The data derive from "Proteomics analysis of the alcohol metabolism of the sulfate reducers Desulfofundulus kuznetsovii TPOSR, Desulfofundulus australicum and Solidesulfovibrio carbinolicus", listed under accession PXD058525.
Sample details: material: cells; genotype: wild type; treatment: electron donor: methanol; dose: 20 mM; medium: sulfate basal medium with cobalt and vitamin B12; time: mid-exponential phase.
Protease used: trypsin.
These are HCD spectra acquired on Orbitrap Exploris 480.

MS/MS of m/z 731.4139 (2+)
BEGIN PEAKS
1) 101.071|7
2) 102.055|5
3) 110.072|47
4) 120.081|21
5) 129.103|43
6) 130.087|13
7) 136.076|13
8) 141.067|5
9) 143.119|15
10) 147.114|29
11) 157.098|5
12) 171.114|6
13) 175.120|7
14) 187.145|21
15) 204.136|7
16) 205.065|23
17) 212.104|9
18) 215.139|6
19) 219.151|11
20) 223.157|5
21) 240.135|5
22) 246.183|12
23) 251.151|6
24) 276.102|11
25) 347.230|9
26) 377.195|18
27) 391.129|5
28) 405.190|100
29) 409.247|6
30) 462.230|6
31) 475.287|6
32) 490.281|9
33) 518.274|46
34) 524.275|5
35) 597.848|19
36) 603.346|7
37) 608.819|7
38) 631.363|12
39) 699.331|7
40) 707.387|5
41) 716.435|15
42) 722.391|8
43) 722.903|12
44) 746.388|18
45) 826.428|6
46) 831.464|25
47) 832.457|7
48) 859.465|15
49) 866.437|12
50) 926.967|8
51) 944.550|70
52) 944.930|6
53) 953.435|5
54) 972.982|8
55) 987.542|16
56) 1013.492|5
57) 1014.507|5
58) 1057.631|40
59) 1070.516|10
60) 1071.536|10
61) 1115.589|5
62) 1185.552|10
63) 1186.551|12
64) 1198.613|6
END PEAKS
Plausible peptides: {"N(-17.03)GIHIIDLQQTVK": "medium"}
Neutral mass: 1460.813 Da
Matched peaks:
BEGIN PEAKS
1) 101.071|7 <Imm-Q>
2) 102.055|5 <unknown>
3) 110.072|47 <Imm-H>
4) 120.081|21 <unknown>
5) 129.103|43 <y(1)-H2O>
6) 130.087|13 <y(1)-NH3>
7) 136.076|13 <unknown>
8) 141.067|5 <unknown>
9) 143.119|15 <internal GI-CO>
10) 147.114|29 <y(1)>
11) 157.098|5 <unknown>
12) 171.114|6 <internal GI>
13) 175.120|7 <unknown>
14) 187.145|21 <unknown>
15) 204.136|7 <unknown>
16) 205.065|23 <unknown>
17) 212.104|9 <unknown>
18) 215.139|6 <unknown>
19) 219.151|11 <unknown>
20) 223.157|5 <internal IH-CO>
21) 240.135|5 <a(3)>
22) 246.183|12 <y(2)>
23) 251.151|6 <internal IH>
24) 276.102|11 <unknown>
25) 347.230|9 <y(3)>
26) 377.195|18 <a(4)>
27) 391.129|5 <unknown>
28) 405.190|100 <b(4)>
29) 409.247|6 <unknown>
30) 462.230|6 <unknown>
31) 475.287|6 <y(4)>
32) 490.281|9 <a(5)>
33) 518.274|46 <b(5)>
34) 524.275|5 <unknown>
35) 597.848|19 <y(10)^2>
36) 603.346|7 <y(5)>
37) 608.819|7 <b(11)^2>
38) 631.363|12 <b(6)>
39) 699.331|7 <unknown>
40) 707.387|5 <unknown>
41) 716.435|15 <y(6)>
42) 722.391|8 <unknown>
43) 722.903|12 <precursor-NH3^2>
44) 746.388|18 <b(7)>
45) 826.428|6 <unknown>
46) 831.464|25 <y(7)>
47) 832.457|7 <unknown>
48) 859.465|15 <b(8)>
49) 866.437|12 <unknown>
50) 926.967|8 <unknown>
51) 944.550|70 <y(8)>
52) 944.930|6 <unknown>
53) 953.435|5 <unknown>
54) 972.982|8 <unknown>
55) 987.542|16 <b(9)>
56) 1013.492|5 <unknown>
57) 1014.507|5 <unknown>
58) 1057.631|40 <y(9)>
59) 1070.516|10 <unknown>
60) 1071.536|10 <unknown>
61) 1115.589|5 <b(10)>
62) 1185.552|10 <unknown>
63) 1186.551|12 <unknown>
64) 1198.613|6 <b(11)-H2O>
END PEAKS